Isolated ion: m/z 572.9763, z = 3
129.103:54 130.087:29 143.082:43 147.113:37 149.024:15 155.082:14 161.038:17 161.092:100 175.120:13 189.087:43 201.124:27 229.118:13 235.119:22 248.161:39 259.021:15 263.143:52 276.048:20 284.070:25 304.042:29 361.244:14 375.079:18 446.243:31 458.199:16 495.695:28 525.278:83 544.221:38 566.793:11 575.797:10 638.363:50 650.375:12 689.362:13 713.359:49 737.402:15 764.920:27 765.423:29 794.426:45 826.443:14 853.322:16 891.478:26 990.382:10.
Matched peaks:
y1: 147.11
y2: 248.16
y3: 361.24
y6: 650.38
y7: 737.40
y8: 794.43
y9: 891.48
y9²⁺: 446.24
y15²⁺: 764.92
b2: 189.09
b7: 713.36
b8: 826.44
y1-H2O: 129.10
y1-NH3: 130.09
b11-H2O²⁺: 525.28
a2: 161.09
PG internal: 155.08
DL-CO internal: 201.12
DL internal: 229.12
PGRVDL internal: 638.36
y15²⁺ isotope: 765.42
Top hit: TSPGRVDLPGSSTTLTK
Confidence: confident
Formula: C72H125N21O27; Calculated mass: 1715.9054 Da; Precursor mass error: +1.0 ppm; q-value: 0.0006; Protein: Sorbin and SH3 domain-containing protein 2 (SORBS2, O94875); Observed mass: 1715.907 Da

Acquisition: This sample is of Homo sapiens origin. Cleaved with trypsin. The peptide ions were fragmented by HCD; the mass spectrometer was Q Exactive.